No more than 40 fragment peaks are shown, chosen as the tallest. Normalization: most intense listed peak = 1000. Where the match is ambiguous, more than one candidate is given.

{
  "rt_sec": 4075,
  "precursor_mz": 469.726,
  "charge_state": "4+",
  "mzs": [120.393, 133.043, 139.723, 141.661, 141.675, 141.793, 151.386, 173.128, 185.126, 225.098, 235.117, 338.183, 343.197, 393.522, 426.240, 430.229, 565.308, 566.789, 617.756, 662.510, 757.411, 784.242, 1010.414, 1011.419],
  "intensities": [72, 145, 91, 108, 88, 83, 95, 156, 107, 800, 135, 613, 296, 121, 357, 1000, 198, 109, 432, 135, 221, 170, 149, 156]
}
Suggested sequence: SHLLNC(+57.02)C(+57.02)PHDVLSGTR(+10.01) (0.99)
Modified residues: carbamidomethylation on C6, carbamidomethylation on C7 and a heavy SILAC label on R16
Molecular formula: C70[13C]6H124N22[15N]4O25S2
Share of listed intensity explained: 68%
Bonds covered: 8 of 15
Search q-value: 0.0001
Source protein: Putative RNA-binding protein Luc7-like 2 (LUC7L2, Q9Y383)
Protein positions: 38-53
Order not fixed by the main ion series: S1-H2, L4-N5, C6-H9, V11-L12, G14-T15
Marked peaks:
y1	185.126
y3	343.197
y4	430.229
y7	757.411
b2	225.098
b3	338.183
b5	565.308
b10++	617.756
int PH	235.117
imm. C(cam)	133.043

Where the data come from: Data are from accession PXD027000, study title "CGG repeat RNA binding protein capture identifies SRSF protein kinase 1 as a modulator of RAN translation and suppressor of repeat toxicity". The specimen is from Homo sapiens. Experimental condition: strain: HEK293T; material: cells; extract: FLAG pull-down of PP7-tagged RNA. Digest: trypsin. The measurements used Orbitrap Fusion as the mass spectrometer and HCD for fragmentation.